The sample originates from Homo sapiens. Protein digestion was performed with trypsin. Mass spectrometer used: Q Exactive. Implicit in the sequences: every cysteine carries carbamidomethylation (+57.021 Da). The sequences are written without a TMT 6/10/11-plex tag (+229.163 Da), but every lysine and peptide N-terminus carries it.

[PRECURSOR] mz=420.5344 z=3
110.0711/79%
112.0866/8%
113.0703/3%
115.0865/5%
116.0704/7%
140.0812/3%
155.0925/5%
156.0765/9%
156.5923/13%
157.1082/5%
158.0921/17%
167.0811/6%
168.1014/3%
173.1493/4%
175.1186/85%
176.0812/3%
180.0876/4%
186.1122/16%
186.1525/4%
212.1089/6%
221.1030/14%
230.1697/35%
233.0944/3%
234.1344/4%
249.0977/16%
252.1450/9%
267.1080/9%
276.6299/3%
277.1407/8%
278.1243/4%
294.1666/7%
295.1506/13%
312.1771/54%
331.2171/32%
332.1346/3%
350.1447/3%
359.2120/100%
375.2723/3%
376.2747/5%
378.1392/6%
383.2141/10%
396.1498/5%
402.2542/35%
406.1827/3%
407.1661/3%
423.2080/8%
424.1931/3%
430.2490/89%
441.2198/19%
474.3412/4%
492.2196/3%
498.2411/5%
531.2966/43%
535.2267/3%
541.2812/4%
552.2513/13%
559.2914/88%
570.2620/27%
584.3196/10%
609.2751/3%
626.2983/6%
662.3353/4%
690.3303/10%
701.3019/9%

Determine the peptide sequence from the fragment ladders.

The precursor at m/z 420.5344 with charge 3+ has a neutral mass of 1258.581 Da.

Here is the y series, read from the C-terminus and starting from water plus a proton (19.018):
y1 175.1186: +156.1008 = R
y2 312.1771: +137.0585 = H
y3 441.2198: +129.0427 = E
y4 570.2620: +129.0422 = E
y5 701.3019: +131.0399 = M
From the last y ion to the whole peptide (MH+): 558.29 = a stretch of undetermined residues

b series, N-terminal end first, starting from the mass of a proton (1.007):
b1 359.2120: +358.2047 = E with the terminal +229.16
b2 430.2490: +71.0370 = A
b3 559.2914: +129.0424 = E
b4 690.3303: +131.0389 = M

EAEMEEHR is the matched peptide, and its calculated mass is 1258.581 Da.

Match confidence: confident, 99%
Fragment assignments:
175.1186	y1
312.1771	y2
156.5923	y2^2+
441.2198	y3
570.2620	y4
701.3019	y5
359.2120	b1
430.2490	b2
559.2914	b3
690.3303	b4
157.1082	y1-18
158.0921	y1-17
294.1666	y2-18
295.1506	y2-17
423.2080	y3-18
424.1931	y3-17
212.1089	y3-18^2+
552.2513	y4-18
276.6299	y4-18^2+
407.1661	y6-17^2+
541.2812	b3-18
331.2171	a1
402.2542	a2
531.2966	a3
662.3353	a4
249.0977	int(EH-18)
267.1080	int(EH)
378.1392	int(EEH-18)
396.1498	int(EEH)
110.0711	immonium H
112.0866	immonium R-17
230.1697	cleaved tag